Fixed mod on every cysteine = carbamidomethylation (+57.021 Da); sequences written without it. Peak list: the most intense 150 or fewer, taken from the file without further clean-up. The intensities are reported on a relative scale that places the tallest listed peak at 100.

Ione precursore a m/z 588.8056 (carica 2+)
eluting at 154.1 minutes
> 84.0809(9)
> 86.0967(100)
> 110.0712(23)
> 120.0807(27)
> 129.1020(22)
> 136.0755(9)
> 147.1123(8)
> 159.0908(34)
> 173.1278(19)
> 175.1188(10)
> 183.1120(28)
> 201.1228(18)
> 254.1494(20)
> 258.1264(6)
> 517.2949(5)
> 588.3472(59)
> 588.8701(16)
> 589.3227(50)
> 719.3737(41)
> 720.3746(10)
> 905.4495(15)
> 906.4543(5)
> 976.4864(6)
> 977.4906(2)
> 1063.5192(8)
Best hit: LSAWMAADLAK 99%
Modifications: none
Elemental formula: C53H85N13O15S
Calculated mass: 1175.6009 Da
Error: -3.6 ppm
Intensity explained: 64%
Cleavages seen: 6 of 10
Residues the ladder does not order: M5-A6, A7-A10
Peaks accounted for: 147.1123 is y1, 517.2949 is y5, 719.3737 is y7, 905.4495 is y8, 976.4864 is y9, 1063.5192 is y10, 201.1228 is b2, 129.1020 is y1-H2O, 183.1120 is b2-H2O, 254.1494 is b3-H2O, 173.1278 is a2, 84.0809 is imm. K-NH3, 86.0967 is imm. L/I, 159.0908 is imm. W, 720.3746 is y7 isotope, 906.4543 is y8 isotope, 977.4906 is y9 isotope

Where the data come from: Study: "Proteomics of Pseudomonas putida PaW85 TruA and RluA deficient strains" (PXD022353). Biological source: Pseudomonas putida KT2440. Sample conditions: strain: PaW85 (KT2440 isogenic); material: whole cells; genotype: rluA deletion; medium: M9 glucose + casamino acids; time: mid-log phase. Proteins were subjected to digestion with trypsin. The measurements were made on LTQ Orbitrap XL.